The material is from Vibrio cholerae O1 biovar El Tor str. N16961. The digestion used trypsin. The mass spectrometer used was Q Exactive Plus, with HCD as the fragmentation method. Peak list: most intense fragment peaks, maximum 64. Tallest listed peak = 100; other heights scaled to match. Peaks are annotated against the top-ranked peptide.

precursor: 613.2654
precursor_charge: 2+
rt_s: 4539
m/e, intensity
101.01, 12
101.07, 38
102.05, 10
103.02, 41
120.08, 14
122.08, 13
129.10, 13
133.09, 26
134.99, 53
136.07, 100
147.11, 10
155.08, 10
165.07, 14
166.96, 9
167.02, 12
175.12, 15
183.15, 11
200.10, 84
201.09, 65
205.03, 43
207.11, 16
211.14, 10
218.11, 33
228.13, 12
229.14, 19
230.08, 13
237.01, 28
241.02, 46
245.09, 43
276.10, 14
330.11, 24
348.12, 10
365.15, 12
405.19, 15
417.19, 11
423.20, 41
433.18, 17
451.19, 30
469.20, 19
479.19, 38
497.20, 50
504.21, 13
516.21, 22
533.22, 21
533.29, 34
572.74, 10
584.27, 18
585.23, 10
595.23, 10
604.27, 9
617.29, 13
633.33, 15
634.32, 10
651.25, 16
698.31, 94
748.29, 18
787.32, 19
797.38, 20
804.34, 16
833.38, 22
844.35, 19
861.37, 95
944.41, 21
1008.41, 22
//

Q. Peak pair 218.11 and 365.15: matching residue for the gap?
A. The observed gap, 147.04, agrees with the residue mass of methionine (M) with oxidation, 147.04.

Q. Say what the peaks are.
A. 218.11 (y2); 365.15 (y3); 211.14 (b2); 584.27 (b5); 698.31 (b6); 861.37 (b7); 1008.41 (b8); 200.10 (y2-H2O); 201.09 (y2-NH3); 348.12 (y3-NH3); 804.34 (y7-CH4SO); 797.38 (b7-CH4SO); 844.35 (b7-NH3); 944.41 (b8-CH4SO); 183.15 (a2); 833.38 (a7); 504.21 (int PENY); 585.23 (int PM(ox)PEN); 748.29 (int PM(ox)PENY); 101.07 (imm Q); 102.05 (imm E); 136.07 (imm Y)

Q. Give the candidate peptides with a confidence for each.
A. IPM(ox)PENYM(ox)QA (prob. 0.99)